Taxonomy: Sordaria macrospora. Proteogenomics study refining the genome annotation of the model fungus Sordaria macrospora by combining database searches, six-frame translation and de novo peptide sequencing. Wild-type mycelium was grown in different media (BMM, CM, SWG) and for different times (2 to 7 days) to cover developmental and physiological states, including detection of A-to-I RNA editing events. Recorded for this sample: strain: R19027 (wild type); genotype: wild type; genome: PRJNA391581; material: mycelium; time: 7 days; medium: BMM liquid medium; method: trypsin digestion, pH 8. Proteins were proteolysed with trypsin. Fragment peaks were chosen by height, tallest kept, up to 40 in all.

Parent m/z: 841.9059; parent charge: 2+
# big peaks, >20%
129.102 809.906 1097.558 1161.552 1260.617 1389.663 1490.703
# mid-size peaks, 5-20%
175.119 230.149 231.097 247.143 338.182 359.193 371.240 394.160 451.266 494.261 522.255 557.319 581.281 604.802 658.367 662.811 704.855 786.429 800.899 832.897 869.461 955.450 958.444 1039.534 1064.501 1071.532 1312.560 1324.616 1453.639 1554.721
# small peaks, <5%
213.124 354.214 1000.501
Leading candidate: KTEYPMM[+15.9949]QTWPVR, probability 55%; alternatively KTEYPM[+15.9949]MQTWPVR, probability 45%
The doubt is over which residue is modified.
Protein: V-type proton ATPase catalytic subunit A (SMACR_07533, A0A8S8ZUJ3)
Organism: Sordaria macrospora
Observed mass: 1681.797 Da
Labelled peaks, assuming the first: y1 at 175.119, y3 at 371.240, y4 at 557.319, y5 at 658.367, y6 at 786.429, y8 at 1064.501, y9 at 1161.552, y9++ at 581.281, y10 at 1324.616, y10++ at 662.811, b2 at 230.149, b3 at 359.193, b4 at 522.255, b10 at 1312.560, y3-NH3 at 354.214, y7-CH4SO at 869.461, y8-CH4SO at 1000.501, y9-CH4SO at 1097.558, y10-CH4SO at 1260.617, y11-CH4SO at 1389.663, y12-CH4SO at 1490.703, b2-NH3 at 213.124, a4 at 494.261, prec-CH4SO++ at 809.906, prec-H2O++ at 832.897, TE internal at 231.097, TEY internal at 394.160